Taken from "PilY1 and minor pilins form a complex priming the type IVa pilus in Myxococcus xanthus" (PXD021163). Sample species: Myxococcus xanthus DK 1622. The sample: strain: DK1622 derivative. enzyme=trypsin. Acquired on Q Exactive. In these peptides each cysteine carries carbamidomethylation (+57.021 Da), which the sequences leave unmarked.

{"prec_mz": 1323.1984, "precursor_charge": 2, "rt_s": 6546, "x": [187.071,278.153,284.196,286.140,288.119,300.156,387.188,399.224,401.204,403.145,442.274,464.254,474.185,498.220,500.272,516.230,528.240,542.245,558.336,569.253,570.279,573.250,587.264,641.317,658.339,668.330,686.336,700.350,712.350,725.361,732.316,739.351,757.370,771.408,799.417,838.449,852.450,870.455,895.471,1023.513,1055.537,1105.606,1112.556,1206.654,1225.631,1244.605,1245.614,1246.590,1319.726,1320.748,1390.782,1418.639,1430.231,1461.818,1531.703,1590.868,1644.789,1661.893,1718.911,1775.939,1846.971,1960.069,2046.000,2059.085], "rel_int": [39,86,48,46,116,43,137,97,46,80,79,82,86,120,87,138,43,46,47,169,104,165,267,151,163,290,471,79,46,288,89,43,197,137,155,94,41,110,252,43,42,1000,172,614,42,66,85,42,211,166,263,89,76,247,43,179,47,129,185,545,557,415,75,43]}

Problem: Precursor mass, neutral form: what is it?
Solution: It comes to 2644.382 Da, via (m/z − 1.00728) × 2.

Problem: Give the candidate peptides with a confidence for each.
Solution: LGETDAVIAGGAEAAITPLGLGGFSVMK (0.99)

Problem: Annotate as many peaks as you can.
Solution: 187.07 (internal GE) | 278.15 (y2+) | 284.20 (internal AVI) | 286.14 (internal DAV) | 288.12 (internal GET) | 300.16 (b3+) | 387.19 (internal TDAV) | 399.22 (internal DAVI) | 401.20 (b4+) | 403.15 (internal GETD) | 464.25 (y4+) | 498.22 (b5-H2O+) | 516.23 (b5+) | 569.25 (b6-H2O+) | 587.26 (b6+) | 658.34 (a7+) | 668.33 (b7-H2O+) | 686.34 (b7+) | 725.36 (y7+) | 799.42 (b8+) | 838.45 (y8+) | 852.45 (b9-H2O+) | 870.46 (b9+) | 895.47 (y9+) | 1055.54 (b12+) | 1105.61 (y11+) | 1206.65 (y12+) | 1319.73 (y13+) | 1390.78 (y14+) | 1461.82 (y15+) | 1590.87 (y16+) | 1661.89 (y17+) | 1718.91 (y18+) | 1775.94 (y19+) | 1846.97 (y20+) | 1960.07 (y21+)

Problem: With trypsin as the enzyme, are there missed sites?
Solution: None were missed.

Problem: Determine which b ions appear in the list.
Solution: b3, b4, b5, b6, b7, b8, b9 and b12.

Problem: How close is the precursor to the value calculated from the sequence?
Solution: A theoretical m/z of 1323.1964 puts the error at +1.5 ppm.

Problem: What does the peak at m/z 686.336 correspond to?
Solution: Assignment for m/z 686.336: b7+, i.e. the first 7 residues (LGETDAV), charge 1+.